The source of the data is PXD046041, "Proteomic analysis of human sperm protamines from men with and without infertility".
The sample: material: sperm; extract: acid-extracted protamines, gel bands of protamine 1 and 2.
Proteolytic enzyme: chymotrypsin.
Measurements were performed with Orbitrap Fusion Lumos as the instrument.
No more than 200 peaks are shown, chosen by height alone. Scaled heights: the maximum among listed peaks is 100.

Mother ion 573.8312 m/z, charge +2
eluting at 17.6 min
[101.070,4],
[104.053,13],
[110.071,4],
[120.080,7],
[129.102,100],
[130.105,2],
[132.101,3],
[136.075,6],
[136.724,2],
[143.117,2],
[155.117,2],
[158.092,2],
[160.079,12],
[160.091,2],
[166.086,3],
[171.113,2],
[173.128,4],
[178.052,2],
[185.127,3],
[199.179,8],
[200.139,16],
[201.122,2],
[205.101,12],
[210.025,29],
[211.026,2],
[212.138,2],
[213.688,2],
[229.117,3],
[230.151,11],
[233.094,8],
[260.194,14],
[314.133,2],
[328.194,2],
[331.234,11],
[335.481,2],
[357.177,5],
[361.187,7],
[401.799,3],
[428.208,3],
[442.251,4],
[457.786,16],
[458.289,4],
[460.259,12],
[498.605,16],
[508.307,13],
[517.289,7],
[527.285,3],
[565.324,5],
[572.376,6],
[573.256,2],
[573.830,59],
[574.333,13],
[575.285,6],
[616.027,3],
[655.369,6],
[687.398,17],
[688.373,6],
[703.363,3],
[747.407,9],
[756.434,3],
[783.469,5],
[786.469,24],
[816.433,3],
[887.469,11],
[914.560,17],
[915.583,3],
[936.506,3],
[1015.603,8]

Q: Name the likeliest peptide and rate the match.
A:
1. MTKVDLQAKL 99%

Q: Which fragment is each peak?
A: 101.07 [imm Q]; 104.05 [imm M]; 132.10 [y1]; 205.10 [a2]; 233.09 [b2]; 260.19 [y2]; 328.19 [int. QAK]; 331.23 [y3]; 357.18 [int. DLQ]; 361.19 [b3]; 428.21 [int. DLQA]; 442.25 [b4-H2O]; 457.79 [y8++]; 458.29 [y8++ M+1]; 460.26 [b4]; 508.31 [y9++]; 565.32 [prec-NH3++]; 573.83 [prec++]; 574.33 [prec++ M+1]; 687.40 [y6]; 688.37 [b6]; 786.47 [y7]; 816.43 [b7]; 887.47 [b8]; 914.56 [y8]; 1015.60 [y9]

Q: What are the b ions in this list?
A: b2, b3, b4, b6, b7 and b8.

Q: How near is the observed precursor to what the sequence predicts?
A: The deviation from the calculated m/z of 573.8312 is 0.0 ppm.

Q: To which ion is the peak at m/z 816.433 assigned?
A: It is b7 at m/z 816.433: the first 7 residues (MTKVDLQ), charge 1+.